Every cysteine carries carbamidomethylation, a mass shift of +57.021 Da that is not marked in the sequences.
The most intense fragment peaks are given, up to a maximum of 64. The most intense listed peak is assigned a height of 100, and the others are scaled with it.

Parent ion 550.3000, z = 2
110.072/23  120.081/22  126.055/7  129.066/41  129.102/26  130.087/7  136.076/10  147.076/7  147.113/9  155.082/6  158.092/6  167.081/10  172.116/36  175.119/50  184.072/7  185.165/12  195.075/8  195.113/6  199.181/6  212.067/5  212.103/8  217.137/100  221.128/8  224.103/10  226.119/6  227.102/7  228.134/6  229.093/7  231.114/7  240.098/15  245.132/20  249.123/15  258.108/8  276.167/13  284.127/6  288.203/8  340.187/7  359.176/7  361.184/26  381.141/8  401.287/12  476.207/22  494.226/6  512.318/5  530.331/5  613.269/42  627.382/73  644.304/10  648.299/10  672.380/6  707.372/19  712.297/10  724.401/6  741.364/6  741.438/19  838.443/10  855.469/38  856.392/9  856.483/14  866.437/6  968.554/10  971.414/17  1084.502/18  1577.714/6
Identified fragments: {"y1": 175.119, "y2": 288.203, "y3": 401.287, "y4": 530.331, "y5": 627.382, "y7": 855.469, "y8": 968.554, "b2": 245.132, "b3": 359.176, "y1-NH3": 158.092, "y4-H2O": 512.318, "y6-NH3": 724.401, "y7-NH3": 838.443, "a2": 217.137, "internal PEL": 340.187}
What it could be: {"MLNNPELLR": "99%"}
Mods: none | Mass error: -0.1 ppm | Intensity explained: 37% | Bond coverage: 8 of 8 | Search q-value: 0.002

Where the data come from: The study's record names Spodoptera frugiperda and Trichoplusia ni. Conditions of this sample: strain: Sf21; material: cells; extract: tryptic peptides, high pH reversed-phase prefractionated; method: MaxQuant Andromeda peak list, HCD FTMS. Proteins were digested with trypsin. Fragment m/z values are singly charged equivalents where a charge could be assigned, and as recorded otherwise.